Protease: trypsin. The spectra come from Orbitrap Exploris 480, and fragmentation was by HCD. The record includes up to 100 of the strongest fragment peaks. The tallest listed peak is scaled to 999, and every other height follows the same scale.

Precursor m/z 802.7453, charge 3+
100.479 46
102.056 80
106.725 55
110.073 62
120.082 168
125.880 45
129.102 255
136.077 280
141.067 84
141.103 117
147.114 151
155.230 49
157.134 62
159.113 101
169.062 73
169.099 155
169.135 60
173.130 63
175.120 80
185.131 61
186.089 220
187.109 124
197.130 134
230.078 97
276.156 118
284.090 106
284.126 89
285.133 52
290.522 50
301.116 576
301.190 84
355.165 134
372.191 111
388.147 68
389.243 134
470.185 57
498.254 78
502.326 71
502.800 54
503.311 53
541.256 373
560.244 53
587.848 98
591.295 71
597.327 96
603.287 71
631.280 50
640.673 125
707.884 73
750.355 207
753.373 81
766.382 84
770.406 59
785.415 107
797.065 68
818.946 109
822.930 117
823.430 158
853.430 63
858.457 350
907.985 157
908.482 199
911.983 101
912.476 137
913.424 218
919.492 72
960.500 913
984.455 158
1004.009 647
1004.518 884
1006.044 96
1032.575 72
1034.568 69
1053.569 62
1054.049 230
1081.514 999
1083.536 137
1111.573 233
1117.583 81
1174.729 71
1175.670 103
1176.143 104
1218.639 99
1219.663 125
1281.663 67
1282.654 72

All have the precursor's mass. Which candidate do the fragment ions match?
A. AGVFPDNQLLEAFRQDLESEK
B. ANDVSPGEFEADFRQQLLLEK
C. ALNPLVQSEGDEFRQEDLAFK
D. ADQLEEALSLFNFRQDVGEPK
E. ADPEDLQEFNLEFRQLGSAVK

B; ANDVSPGEFEADFRQQLLLEK. Matching b and y ions: 4 for A, 11 for B, 3 for C, 2 for D and 3 for E.

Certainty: 0.99
Interpreted peaks: 102.06 = immonium E, 120.08 = immonium F, 129.10 = y1-H2O, 147.11 = y1, 169.06 = b2-NH3, 186.09 = b2, 276.16 = y2, 284.09 = b3-NH3, 284.13 = int PGE, 301.12 = b3, 389.24 = y3, 470.19 = b5-NH3, 502.33 = y4, 587.85 = y9^2+, 631.28 = int PGEFEA, 797.07 = parent-NH3^3+, 818.95 = y13^2+, 911.98 = y15^2+, 960.50 = y16^2+, 1004.01 = y17^2+, 1004.52 = y17^2+ M+1, 1053.57 = y18^2+
Another precursor seems to contribute: LKKDAEAYLGEPVTEAVITVPAYFNDAQR (4+, m/z 802.92): 175.12 = y1, 603.29 = y5, 750.36 = y6, 913.42 = y7, 919.49 = b8, 984.46 = y8, 1032.58 = b9, 1081.51 = y9, 1218.64 = b11